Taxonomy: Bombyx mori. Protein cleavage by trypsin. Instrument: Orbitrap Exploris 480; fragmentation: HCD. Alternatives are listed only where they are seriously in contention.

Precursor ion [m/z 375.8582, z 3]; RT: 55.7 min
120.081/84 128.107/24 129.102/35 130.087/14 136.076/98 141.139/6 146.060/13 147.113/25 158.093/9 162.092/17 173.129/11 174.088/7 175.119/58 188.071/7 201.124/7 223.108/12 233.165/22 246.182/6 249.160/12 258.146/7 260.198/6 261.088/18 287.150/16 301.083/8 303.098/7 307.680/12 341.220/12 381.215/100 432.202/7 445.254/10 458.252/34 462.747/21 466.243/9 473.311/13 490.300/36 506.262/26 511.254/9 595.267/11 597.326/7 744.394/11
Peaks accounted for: 381.215 y5^2; 136.076 Imm-Y; 120.081 Imm-F; 175.119 y1; 458.252 y3; 506.262 y7^2; 462.747 y6^2; 307.680 y4^2; 744.394 y5-17; 158.093 y1-17; 597.326 y4-17; 174.088 a2
Leading candidate: NSYFRPWR
Probability correct: 99%
Mods: none
Calculated monoisotopic mass: 1124.5516 Da
Matched intensity: 55%
Precursor neutral mass: 1124.553 Da